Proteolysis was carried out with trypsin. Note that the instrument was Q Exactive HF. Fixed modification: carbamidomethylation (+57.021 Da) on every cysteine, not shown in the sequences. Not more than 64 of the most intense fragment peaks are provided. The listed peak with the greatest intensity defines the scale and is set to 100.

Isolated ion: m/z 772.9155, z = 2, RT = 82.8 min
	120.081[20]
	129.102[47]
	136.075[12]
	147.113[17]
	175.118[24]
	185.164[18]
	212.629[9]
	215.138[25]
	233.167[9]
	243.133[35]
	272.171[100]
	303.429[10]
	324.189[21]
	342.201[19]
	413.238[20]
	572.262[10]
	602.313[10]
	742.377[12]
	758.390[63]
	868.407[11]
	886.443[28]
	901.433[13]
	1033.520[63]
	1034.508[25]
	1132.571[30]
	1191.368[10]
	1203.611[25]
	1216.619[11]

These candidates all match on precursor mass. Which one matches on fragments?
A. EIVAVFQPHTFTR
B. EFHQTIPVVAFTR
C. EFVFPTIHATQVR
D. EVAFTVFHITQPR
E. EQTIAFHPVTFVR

Pick A, EIVAVFQPHTFTR. Matched ions (b and y): 10 for A, 1 for B, 1 for C, 2 for D and 1 for E.

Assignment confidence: confident
Ions assigned: 175.118 is y1; 758.390 is y6; 886.443 is y7; 1033.520 is y8; 1132.571 is y9; 1203.611 is y10; 602.313 is y10²⁺; 243.133 is b2; 342.201 is b3; 413.238 is b4; 324.189 is b3-H2O; 215.138 is a2; 120.081 is Imm-F